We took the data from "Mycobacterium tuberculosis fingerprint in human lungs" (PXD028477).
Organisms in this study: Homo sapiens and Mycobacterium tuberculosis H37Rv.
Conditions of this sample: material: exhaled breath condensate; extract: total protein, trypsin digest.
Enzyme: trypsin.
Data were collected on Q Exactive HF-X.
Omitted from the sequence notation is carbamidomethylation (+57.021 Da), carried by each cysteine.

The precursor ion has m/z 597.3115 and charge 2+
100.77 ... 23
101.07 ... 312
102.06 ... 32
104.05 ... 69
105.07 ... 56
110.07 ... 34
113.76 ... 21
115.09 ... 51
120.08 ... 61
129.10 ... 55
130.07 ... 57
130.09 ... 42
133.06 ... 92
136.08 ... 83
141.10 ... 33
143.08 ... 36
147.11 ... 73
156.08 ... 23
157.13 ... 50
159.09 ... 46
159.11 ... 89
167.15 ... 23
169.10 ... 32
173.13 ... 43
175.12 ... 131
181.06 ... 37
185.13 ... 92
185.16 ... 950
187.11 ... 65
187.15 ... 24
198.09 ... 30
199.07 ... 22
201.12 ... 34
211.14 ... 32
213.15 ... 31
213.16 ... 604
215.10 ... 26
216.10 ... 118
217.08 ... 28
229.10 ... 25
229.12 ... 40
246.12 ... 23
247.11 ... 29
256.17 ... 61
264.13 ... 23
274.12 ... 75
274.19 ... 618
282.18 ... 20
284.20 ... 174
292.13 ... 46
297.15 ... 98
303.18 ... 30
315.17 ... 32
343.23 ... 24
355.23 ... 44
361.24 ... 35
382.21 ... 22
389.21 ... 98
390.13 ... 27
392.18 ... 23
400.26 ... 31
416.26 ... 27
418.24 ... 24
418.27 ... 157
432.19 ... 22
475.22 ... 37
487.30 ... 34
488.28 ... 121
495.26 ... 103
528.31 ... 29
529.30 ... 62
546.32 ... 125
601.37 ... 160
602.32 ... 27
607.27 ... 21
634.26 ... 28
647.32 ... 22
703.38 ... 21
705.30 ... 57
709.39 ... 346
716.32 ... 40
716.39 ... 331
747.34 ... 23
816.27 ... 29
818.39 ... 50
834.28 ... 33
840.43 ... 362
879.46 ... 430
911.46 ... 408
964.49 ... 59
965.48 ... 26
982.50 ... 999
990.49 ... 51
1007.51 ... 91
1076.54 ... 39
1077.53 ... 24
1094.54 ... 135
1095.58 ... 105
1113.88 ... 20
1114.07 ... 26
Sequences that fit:
  VSQYDIVDVR [99%]
PTMs: none
Precursor mass error: -0.3 ppm
Cleavages seen: 9 of 9
Protein's organism: Mycobacterium tuberculosis
Neutral mass: 1192.608 Da
What each peak is: 175.12: y1 +R | 274.19: y2 +V | 389.21: y3 +D | 488.28: y4 +V | 601.37: y5 +I | 716.39: y6 +D | 879.46: y7 +Y | 1007.51: y8 +Q | 1094.54: y9 +S | 187.11: b2 +VS | 315.17: b3 +Q | 990.49: y8-NH3 | 495.26: y8-H2O^2 | 1076.54: y9-H2O | 1077.53: y9-NH3 | 169.10: b2-H2O | 297.15: b3-H2O | 159.11: a2 | 392.18: internal-YDI | 101.07: Q immonium | 136.08: Y immonium
Likely also present: VLAAMYQGTIK/2 at m/z 597.83, with 147.11: y1 | 213.16: b2 | 284.20: b3 | 355.23: b4 | 361.24: y3 | 418.27: y4 | 546.32: y5 | 709.39: y6 | 840.43: y7 | 911.46: y8 | 982.50: y9 | 1095.58: y10